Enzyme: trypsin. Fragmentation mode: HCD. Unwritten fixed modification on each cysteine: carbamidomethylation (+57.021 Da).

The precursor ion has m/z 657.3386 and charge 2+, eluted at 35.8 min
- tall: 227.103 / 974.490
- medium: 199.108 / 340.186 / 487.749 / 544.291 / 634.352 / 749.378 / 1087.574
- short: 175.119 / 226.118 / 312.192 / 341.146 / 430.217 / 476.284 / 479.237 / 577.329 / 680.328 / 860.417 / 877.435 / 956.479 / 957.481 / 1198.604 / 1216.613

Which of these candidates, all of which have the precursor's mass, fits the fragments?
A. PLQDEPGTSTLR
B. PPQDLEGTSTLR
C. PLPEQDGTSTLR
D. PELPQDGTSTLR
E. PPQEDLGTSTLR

(D)
In terms of matched b and y ions, the counts are 6 for A, 6 for B, 8 for C, 14 for D and 6 for E.

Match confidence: 99%
Matched peaks:
  175.119 y1
  476.284 y4
  577.329 y5
  634.352 y6
  749.378 y7
  877.435 y8
  974.490 y9
  487.749 y9^2
  1087.574 y10
  544.291 y10^2
  1216.613 y11
  227.103 b2
  340.186 b3
  680.328 b6
  860.417 y8-17
  430.217 y8-18^2
  956.479 y9-18
  479.237 y9-17^2
  1198.604 y11-18
  199.108 a2
  312.192 a3
  226.118 internal PQ
  341.146 internal PQD
  957.481 y9-18+i